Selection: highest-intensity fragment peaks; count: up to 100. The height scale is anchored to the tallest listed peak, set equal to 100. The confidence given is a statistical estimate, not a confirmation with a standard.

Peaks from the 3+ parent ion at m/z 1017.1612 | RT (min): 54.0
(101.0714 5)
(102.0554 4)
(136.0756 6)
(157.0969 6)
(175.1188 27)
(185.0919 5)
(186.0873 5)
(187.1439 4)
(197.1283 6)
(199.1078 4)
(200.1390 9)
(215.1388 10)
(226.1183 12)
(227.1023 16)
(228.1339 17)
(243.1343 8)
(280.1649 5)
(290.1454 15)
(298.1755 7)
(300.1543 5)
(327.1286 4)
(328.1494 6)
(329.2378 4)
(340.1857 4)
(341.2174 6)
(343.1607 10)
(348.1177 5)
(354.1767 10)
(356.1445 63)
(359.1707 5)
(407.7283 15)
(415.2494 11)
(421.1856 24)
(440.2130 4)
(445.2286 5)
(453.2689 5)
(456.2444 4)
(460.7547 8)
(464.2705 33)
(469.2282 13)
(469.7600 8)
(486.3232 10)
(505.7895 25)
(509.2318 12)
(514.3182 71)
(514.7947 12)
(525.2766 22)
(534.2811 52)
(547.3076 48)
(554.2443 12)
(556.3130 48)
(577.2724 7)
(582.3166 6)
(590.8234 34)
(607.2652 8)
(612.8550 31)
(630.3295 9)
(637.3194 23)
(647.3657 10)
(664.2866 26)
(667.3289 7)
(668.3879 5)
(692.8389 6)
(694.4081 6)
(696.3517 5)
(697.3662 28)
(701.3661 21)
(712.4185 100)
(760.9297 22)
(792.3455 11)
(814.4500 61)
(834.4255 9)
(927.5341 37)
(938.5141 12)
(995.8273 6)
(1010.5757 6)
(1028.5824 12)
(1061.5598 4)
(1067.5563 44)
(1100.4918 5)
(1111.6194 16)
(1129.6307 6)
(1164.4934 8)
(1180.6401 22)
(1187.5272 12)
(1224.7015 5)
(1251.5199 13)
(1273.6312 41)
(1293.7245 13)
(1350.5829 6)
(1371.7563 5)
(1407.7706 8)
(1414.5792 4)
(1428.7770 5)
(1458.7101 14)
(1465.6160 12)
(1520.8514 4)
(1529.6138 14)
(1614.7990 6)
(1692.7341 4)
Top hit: [TMT6plex]-ANVPTPEELLNIDYSM[Oxidation]PQQGWMDR
Probability: 0.99
Could also be: none close
Mods: a TMT 6/10/11-plex tag on the N-terminus and oxidation on M16
Calculated monoisotopic mass: 3048.4524 Da
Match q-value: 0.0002
Source protein: (Fe-S)-binding protein (DQK91_17340, A0A6P1ZEM3)
Species: Oceanidesulfovibrio marinus
Order not shown by the fragments: A1-N2, P4-T5, P6-E7, P17-Q18
Peak annotations:
175.1188	y1
290.1454	y2
421.1856	y3
607.2652	y4
664.2866	y5
792.3455	y6
509.2318	y8++
1164.4934	y9
1251.5199	y10
1414.5792	y11
1529.6138	y12
415.2494	b2
514.3182	b3
712.4185	b5
938.5141	b7
1067.5563	b8
1180.6401	b9
1293.7245	b10
1407.7706	b11
1520.8514	b12
1100.4918	y9-CH4SO
1187.5272	y10-CH4SO
1350.5829	y11-CH4SO
1465.6160	y12-CH4SO
1692.7341	y14-CH4SO
694.4081	b5-H2O
486.3232	a3
995.8273	precursor-CH4SO+++
280.1649	internal-VPT-H2O
298.1755	internal-VPT
328.1494	internal-TPE
341.2174	internal-LLN
343.1607	internal-NID
354.1767	internal-PQQ
356.1445	internal-PEE
456.2444	internal-LNID
469.2282	internal-PEEL
554.2443	internal-PTPEE
582.3166	internal-PEELL
667.3289	internal-PTPEEL
696.3517	internal-PEELLN
101.0714	Q immonium
102.0554	E immonium
136.0756	Y immonium

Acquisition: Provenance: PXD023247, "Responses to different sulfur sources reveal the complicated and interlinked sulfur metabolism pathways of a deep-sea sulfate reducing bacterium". The sample analysed here came from Oceanidesulfovibrio marinus. Recorded for this sample: run type: fraction series; strain: CS1; material: cells. Enzyme: trypsin. Data were collected with HCD fragmentation on Q Exactive Plus.